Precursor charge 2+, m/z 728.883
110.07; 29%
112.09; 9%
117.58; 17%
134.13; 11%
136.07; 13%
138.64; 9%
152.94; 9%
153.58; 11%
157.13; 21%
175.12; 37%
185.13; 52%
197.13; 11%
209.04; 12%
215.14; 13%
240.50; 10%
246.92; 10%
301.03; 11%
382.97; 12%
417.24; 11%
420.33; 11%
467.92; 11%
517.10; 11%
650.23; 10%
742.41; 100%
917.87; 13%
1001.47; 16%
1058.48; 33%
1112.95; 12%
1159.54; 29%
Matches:
1. LALTGSGDPVEIER: good, 90%
Mods: none
Monoisotopic mass: 1455.7569 Da
Share of listed intensity explained: 60%
Cleavages seen: 7 of 13
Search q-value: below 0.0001
Protein match: Endonuclease III (nth, A0A0K2GC23)
Precursor neutral mass: 1455.751 Da
Residues whose order the peaks leave open: L1-A2, S6-D8, P9-E11, I12-E13
Ion assignments:
* 112.09 = immonium R-NH3
* 157.13 = a2
* 175.12 = y1
* 185.13 = b2
* 197.13 = int(PV)
* 215.14 = int(LT)
* 417.24 = y3
* 742.41 = y6
* 1001.47 = y9
* 1058.48 = y10
* 1159.54 = y11

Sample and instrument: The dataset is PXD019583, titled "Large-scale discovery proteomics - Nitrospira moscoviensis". The sample was obtained from Nitrospira moscoviensis. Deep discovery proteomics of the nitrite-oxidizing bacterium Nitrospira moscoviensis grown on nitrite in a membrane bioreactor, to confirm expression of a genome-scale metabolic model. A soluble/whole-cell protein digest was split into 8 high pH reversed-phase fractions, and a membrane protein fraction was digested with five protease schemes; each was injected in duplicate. Recorded for this sample: run type: fraction series; strain: M-1; genome: NZ_CP011801.1; material: cells; medium: NOB mineral salts medium with nitrite; setting: membrane bioreactor, steady state; extract: soluble protein fraction, high pH reversed-phase fractionated; fraction: high pH fraction 8. The proteins underwent trypsin digestion. The experiment used Q Exactive as its mass spectrometer.